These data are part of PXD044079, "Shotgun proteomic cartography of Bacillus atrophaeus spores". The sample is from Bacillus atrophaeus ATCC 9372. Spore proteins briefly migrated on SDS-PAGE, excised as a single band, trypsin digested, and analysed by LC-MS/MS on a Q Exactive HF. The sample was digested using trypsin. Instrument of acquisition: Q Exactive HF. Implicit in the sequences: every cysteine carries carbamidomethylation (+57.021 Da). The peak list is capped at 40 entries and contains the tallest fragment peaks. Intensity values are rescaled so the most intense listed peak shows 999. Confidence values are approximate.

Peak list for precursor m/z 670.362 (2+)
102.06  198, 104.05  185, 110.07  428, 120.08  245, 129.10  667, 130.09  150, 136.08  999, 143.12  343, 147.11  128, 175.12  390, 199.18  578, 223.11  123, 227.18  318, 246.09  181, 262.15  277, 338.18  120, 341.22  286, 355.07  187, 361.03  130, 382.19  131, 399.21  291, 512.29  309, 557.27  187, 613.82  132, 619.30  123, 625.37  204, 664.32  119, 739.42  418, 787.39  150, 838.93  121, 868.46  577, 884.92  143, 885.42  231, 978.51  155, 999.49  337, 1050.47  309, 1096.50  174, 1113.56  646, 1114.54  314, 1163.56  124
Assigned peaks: 175.12 is y1 +R; 262.15 is y2 +S; 399.21 is y3 +H; 512.29 is y4 +L; 625.37 is y5 +L; 739.42 is y6 +N; 868.46 is y7 +E; 999.49 is y8 +M; 1113.56 is y9 +N; 557.27 is y9++; 613.82 is y10++ +L; 227.18 is b2 +LL; 341.22 is b3 +N; 1096.50 is y9-NH3; 199.18 is a2; 246.09 is int NM; 338.18 is int LHS; 102.06 is immonium E; 104.05 is immonium M; 110.07 is immonium H
Matches:
1) LLNMENLLHSR - 99%
PTMs: none | Molecular formula: C57H98N18O17S | Intensity explained: 56% | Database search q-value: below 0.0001 | Protein's organism: Bacillus atrophaeus | Neutral mass: 1338.709 Da | Order not fixed by the main ion series: none